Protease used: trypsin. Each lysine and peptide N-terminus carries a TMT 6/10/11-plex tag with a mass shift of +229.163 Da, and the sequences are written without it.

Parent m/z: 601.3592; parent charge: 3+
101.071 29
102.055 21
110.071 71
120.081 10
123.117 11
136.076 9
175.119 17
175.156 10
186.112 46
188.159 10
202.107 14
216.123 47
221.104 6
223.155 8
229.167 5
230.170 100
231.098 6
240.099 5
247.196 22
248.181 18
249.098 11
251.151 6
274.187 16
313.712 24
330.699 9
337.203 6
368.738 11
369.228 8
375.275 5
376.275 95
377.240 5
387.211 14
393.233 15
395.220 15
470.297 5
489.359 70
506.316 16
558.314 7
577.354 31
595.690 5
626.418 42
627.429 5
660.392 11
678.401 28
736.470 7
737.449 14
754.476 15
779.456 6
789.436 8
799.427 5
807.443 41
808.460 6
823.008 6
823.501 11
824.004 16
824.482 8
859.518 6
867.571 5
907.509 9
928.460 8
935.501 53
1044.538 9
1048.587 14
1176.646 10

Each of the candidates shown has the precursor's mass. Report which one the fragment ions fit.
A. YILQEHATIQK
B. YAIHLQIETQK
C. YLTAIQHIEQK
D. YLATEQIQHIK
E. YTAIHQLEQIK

D fits best. In terms of matched b and y ions, the counts are 3 for A, 3 for B, 4 for C, 13 for D and 4 for E.

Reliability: 99%
Peak assignments:
101.071  imm. Q
102.055  imm. E
110.071  imm. H
136.076  imm. Y
223.155  int(HI-CO)
230.170  whole tag
231.098  int(TE)
251.151  int(HI)
313.712  y_3 2+
369.228  y_4-NH3 2+
376.275  y_1
393.233  b_1
489.359  y_2
506.316  b_2
577.354  b_3
626.418  y_3
660.392  b_4-H2O
678.401  b_4
736.470  y_4-H2O
737.449  y_4-NH3
754.476  y_4
789.436  b_5-H2O
807.443  b_5
907.509  a_6
935.501  b_6
1048.587  b_7
1176.646  b_8